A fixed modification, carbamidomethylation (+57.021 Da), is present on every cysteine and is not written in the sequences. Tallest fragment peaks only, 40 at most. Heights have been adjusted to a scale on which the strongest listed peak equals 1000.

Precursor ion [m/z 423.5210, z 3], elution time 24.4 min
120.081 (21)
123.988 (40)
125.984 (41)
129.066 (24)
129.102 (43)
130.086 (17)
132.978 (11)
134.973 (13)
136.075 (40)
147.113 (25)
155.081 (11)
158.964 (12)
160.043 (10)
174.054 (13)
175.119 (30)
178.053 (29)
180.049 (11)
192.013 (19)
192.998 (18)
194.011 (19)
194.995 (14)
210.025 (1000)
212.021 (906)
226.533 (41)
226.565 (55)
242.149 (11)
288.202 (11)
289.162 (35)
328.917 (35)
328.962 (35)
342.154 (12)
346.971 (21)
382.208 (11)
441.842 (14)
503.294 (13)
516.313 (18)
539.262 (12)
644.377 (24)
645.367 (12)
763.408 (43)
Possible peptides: {"GFHMAGESYGGR": "probable"}
PTMs: none
Monoisotopic mass: 1267.5404 Da
Matched intensity: 5%
Backbone bonds with an ion: 4 of 11
Stretches of unproven order: G1-H3, M4-E7, S8-Y9
Ions assigned: [(120.08, "immonium F"), (136.08, "immonium Y"), (175.12, "y1"), (289.16, "y3"), (342.15, "b3"), (539.26, "y5")]

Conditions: The sample comes from Fomitopsis pinicola. Proteins were cut into peptides with trypsin. Acquisition was done on Orbitrap Exploris 480.